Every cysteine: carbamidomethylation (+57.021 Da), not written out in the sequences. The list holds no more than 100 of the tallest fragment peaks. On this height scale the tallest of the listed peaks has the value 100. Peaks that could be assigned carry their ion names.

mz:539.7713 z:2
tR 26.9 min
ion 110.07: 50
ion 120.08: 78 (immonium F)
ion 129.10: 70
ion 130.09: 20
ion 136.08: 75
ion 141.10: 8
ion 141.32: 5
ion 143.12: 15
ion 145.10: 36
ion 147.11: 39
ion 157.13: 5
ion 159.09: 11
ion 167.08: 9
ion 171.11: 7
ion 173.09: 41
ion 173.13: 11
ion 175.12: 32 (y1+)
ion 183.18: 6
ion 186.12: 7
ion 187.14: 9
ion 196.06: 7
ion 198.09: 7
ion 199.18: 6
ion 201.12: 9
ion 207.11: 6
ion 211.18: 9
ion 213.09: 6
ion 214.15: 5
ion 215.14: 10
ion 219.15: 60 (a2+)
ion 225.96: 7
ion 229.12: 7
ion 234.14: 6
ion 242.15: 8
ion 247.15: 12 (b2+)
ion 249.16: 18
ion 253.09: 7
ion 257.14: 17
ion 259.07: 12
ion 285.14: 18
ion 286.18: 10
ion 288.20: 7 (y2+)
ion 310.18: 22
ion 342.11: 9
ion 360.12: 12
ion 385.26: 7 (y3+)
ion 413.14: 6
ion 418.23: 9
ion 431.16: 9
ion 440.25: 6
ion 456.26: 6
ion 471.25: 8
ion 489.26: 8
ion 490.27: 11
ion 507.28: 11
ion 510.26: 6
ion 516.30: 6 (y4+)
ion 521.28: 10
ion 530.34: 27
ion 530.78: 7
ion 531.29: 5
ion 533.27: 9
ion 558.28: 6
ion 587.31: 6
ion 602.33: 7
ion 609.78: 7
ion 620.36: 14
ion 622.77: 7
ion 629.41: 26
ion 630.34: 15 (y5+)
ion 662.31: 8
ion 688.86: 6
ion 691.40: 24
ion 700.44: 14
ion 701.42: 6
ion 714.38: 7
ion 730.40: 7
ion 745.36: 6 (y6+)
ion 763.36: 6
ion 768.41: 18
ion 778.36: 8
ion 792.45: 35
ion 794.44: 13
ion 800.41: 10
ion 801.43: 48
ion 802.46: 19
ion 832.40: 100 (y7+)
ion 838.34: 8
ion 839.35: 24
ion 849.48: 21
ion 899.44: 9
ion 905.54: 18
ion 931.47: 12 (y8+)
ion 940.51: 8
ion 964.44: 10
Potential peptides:
* FVSDNMPLR, probability 0.99
Monoisotopic mass: 1077.5277 Da
Precursor mass error: +0.3 ppm
Explained intensity: 22%
Bond coverage: 8 of 8
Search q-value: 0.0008
Neutral mass: 1077.528 Da

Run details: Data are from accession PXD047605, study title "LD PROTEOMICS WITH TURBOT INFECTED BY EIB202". Species of origin: Scophthalmus maximus. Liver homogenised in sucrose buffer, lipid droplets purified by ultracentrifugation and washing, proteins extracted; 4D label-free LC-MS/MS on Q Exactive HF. Experimental condition: material: liver lipid droplets; time: 48 hours post-injection; treatment: PBS injection (control). Protein digestion was performed with trypsin. Instrument: Q Exactive HF (fragmentation by HCD).